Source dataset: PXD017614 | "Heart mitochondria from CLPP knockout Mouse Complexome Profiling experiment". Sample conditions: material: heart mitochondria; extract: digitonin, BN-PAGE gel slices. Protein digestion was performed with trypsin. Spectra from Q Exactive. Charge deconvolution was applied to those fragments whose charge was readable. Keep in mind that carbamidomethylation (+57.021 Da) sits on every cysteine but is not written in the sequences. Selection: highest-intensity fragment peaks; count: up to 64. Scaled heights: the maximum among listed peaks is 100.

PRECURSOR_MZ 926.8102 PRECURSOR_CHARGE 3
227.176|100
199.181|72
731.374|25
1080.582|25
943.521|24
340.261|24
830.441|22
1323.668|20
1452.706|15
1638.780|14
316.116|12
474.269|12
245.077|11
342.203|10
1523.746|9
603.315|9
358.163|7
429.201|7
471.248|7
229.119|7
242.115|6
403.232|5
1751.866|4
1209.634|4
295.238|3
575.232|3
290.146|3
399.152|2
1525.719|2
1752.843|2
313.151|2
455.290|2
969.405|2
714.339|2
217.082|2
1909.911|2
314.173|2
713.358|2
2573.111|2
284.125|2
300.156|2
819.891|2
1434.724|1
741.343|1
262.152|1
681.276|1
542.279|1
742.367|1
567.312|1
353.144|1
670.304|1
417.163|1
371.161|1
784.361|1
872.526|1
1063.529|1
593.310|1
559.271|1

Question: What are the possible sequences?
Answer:
1. ILLLDEATSALDAENEHLVQEALDR | almost certain

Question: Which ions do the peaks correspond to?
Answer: {"y2": 290.146, "y3": 403.232, "y4": 474.269, "y5": 603.315, "y6": 731.374, "y7": 830.441, "y8": 943.521, "y9": 1080.582, "y10": 1209.634, "y11": 1323.668, "y12": 1452.706, "y13": 1523.746, "y14": 1638.780, "y14++": 819.891, "y15": 1751.866, "y17": 1909.911, "b2": 227.176, "b3": 340.261, "y6-H2O": 713.358, "y6-NH3": 714.339, "a2": 199.181, "int. DE-CO": 217.082, "int. LD": 229.119, "int. DE": 245.077, "int. ALD": 300.156, "int. EAL": 314.173, "int. DEA": 316.116, "int. LLD": 342.203, "int. LDE": 358.163, "int. DEAT": 417.163, "int. LDEA": 429.201, "int. LLLD": 455.290, "int. LLDE": 471.248}

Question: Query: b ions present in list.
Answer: b2 and b3.

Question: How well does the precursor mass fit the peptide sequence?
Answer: The error is +0.2 ppm, given a calculated m/z of 926.8100.